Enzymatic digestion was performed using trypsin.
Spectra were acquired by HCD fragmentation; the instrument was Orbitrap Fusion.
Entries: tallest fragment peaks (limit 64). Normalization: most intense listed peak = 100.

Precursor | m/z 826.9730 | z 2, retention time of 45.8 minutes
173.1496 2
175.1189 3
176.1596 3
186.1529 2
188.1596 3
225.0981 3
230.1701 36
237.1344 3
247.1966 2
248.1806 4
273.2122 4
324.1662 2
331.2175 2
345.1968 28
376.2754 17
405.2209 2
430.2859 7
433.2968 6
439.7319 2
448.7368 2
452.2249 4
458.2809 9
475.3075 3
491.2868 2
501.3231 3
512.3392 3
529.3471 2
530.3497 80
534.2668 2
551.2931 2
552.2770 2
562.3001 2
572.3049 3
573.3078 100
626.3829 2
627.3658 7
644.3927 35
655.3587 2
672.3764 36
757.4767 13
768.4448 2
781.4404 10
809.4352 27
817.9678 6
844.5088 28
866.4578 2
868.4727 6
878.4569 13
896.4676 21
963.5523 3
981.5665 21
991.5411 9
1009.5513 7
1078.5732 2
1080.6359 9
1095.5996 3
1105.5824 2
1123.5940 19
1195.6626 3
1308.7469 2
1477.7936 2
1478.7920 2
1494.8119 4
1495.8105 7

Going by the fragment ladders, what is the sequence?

Precursor neutral mass is 1651.931 Da (m/z 826.9730, charge state 2+).

From a start of water plus a proton (19.018), the y ions read from the C-terminal end:
y1 376.2754: +357.2576 = K(+229.16)
y2 433.2968: +57.0214 = G
y3 530.3497: +97.0529 = P
y4 644.3927: +114.0430 = N
y5 757.4767: +113.0840 = L/I
y6 844.5088: +87.0321 = S
y7 981.5665: +137.0577 = H
y8 1080.6359: +99.0694 = V
y9 1195.6626: +115.0267 = D
y10 1308.7469: +113.0843 = L/I
MH+ exceeds the last y ion by 344.19, corresponding to D with the terminal +229.16

b series read N-terminus first; origin at a proton (1.007):
b1 345.1968: +344.1895 = D with the terminal +229.16
b2 458.2809: +113.0841 = L/I
b3 573.3078: +115.0269 = D
b4 672.3764: +99.0686 = V
b5 809.4352: +137.0588 = H
b6 896.4676: +87.0324 = S
b7 1009.5513: +113.0837 = L/I
b8 1123.5940: +114.0427 = N
Gap between the last b ion and the whole peptide (MH+, less water): 511.33 = a gap, left open

This spectrum was matched to [+229.1629]-DIDVHSINPGK[+229.1629], which has a computed mass of 1651.930 Da. These steps cannot tell L from I.

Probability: 0.99
Peaks accounted for: 225.0981 int HS | 230.1701 whole tag | 237.1344 int VH | 324.1662 int VHS | 345.1968 b_1 | 376.2754 y_1 | 405.2209 b_5^2 | 430.2859 a_2 | 433.2968 y_2 | 439.7319 b_6-H2O^2 | 448.7368 b_6^2 | 452.2249 int HSIN | 458.2809 b_2 | 491.2868 y_7^2 | 512.3392 y_3-H2O | 530.3497 y_3 | 562.3001 b_8^2 | 573.3078 b_3 | 626.3829 y_4-H2O | 627.3658 y_4-NH3 | 644.3927 y_4 | 672.3764 b_4 | 757.4767 y_5 | 781.4404 a_5 | 809.4352 b_5 | 817.9678 precursor-H2O^2 | 844.5088 y_6 | 868.4727 a_6 | 878.4569 b_6-H2O | 896.4676 b_6 | 963.5523 y_7-H2O | 981.5665 y_7 | 991.5411 b_7-H2O | 1009.5513 b_7 | 1080.6359 y_8 | 1095.5996 a_8 | 1105.5824 b_8-H2O | 1123.5940 b_8 | 1195.6626 y_9 | 1308.7469 y_10